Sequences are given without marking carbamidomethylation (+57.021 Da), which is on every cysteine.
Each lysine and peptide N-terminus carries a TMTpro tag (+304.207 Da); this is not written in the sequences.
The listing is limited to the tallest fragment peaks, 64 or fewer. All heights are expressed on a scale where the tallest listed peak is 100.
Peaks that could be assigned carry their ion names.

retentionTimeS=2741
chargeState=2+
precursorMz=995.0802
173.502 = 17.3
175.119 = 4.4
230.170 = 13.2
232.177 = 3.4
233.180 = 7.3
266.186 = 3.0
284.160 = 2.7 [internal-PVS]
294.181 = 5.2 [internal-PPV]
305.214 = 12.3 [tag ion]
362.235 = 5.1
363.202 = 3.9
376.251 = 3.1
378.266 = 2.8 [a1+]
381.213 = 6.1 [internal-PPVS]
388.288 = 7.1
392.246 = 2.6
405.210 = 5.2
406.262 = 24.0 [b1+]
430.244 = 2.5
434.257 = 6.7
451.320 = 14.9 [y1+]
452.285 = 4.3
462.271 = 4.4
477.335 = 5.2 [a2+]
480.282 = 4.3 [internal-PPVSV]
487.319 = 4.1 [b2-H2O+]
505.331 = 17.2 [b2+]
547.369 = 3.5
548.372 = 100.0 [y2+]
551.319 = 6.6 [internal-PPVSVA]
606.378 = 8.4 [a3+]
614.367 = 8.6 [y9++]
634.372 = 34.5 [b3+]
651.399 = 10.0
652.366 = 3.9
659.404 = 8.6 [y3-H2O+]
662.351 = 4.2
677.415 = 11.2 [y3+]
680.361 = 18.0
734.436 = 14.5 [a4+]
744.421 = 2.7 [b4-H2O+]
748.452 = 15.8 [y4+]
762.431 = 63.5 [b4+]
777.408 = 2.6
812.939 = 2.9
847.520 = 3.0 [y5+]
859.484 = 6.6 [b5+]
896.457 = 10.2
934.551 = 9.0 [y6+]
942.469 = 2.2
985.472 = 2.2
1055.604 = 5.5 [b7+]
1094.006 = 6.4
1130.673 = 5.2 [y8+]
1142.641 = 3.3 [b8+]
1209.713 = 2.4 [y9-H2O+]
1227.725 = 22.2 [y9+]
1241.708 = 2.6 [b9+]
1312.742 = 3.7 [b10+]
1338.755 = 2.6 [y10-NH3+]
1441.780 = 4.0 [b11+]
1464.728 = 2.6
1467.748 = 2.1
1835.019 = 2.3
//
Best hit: TVEQPPVSVAEPK - confident
Theoretical neutral mass: 1988.1439 Da
Intensity explained: 73%
Cleavages seen: 11 of 12
Neutral mass: 1988.146 Da

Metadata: The sample analysed here came from Rattus norvegicus. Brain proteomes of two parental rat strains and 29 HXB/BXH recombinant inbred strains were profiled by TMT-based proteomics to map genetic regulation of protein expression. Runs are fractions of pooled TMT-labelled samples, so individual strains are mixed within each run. Recorded for this sample: material: whole brain. Proteins were cut into peptides with trypsin. Measured on Orbitrap Fusion (HCD).